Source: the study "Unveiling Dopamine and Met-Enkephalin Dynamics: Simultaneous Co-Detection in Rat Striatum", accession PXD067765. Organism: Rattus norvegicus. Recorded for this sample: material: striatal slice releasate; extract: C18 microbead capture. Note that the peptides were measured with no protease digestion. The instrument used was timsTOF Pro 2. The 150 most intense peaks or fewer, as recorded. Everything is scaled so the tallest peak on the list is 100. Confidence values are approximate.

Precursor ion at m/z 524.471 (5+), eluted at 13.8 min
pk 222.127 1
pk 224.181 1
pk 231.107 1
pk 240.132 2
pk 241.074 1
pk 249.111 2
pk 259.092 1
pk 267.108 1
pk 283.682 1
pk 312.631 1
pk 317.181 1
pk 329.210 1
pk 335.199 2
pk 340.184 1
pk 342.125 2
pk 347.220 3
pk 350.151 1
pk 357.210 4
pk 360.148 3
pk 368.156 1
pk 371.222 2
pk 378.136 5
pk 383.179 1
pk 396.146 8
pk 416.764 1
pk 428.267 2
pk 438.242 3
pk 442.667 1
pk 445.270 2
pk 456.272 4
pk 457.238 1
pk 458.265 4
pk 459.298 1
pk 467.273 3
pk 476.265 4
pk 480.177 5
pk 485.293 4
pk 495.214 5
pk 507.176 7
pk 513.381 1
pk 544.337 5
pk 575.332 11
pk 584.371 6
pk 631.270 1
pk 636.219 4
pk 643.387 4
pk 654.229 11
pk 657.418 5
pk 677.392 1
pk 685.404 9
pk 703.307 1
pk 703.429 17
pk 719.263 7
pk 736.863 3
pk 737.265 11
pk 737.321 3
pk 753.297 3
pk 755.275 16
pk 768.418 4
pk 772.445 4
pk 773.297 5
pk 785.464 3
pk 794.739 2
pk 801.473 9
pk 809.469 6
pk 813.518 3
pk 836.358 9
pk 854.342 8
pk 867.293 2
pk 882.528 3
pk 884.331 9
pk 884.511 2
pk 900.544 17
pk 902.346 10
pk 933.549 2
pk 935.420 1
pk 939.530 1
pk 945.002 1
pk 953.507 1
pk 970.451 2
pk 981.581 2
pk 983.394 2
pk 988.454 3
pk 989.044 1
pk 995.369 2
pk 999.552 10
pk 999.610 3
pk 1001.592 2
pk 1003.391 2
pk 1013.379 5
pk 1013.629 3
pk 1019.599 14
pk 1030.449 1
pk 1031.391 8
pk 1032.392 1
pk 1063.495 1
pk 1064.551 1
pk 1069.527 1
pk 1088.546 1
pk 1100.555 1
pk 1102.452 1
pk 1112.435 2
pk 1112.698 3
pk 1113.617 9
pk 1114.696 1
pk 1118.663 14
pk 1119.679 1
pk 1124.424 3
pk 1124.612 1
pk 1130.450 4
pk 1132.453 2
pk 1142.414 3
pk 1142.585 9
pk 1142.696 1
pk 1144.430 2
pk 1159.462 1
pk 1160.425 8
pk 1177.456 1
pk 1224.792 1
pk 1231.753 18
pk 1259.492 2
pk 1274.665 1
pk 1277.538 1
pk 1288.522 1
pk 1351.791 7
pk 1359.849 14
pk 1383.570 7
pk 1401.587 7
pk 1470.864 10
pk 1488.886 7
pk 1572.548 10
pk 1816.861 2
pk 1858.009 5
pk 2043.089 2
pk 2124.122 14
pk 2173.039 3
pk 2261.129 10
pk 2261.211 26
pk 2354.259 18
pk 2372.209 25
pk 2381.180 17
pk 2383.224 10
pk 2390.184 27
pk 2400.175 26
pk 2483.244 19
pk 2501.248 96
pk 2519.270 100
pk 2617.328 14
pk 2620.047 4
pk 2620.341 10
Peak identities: 347.220 -> y3, 476.265 -> y4, 575.332 -> y5, 703.429 -> y6, 1019.599 -> y9, 1118.663 -> y10, 1231.753 -> y11, 1359.849 -> y12, 1488.886 -> y13, 809.469 -> y14++, 2124.122 -> y18, 2261.211 -> y19, 2390.184 -> y20, 2519.270 -> y21, 495.214 -> b4, 312.631 -> b5++, 753.297 -> b6, 854.342 -> b7, 1130.450 -> b9, 1259.492 -> b10, 2400.175 -> b20, 329.210 -> y3-H2O, 813.518 -> y7-H2O, 1001.592 -> y9-H2O, 1470.864 -> y13-H2O, 989.044 -> y17-H2O++, 2372.209 -> y20-H2O, 2501.248 -> y21-H2O, 983.394 -> b8-H2O, 1112.435 -> b9-H2O, 1102.452 -> a9, 259.092 -> internal-EE, 267.108 -> internal-EH, 317.181 -> internal-STK, 357.210 -> internal-KVE, 371.222 -> internal-EKL, 378.136 -> internal-EEH-H2O, 396.146 -> internal-EEH, 445.270 -> internal-STKK, 456.272 -> internal-VEKV, 1119.679 -> y10 isotope
Putative peptide: VEEHEETFEEKLVSTKKVEKVT [confident, 99%]
Modified residues: none; Calculated monoisotopic mass: 2617.3487 Da; Share of listed intensity explained: 52%; Bond coverage: 18 of 21; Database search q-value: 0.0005; Order not shown by the fragments: S14-K16, V21-T22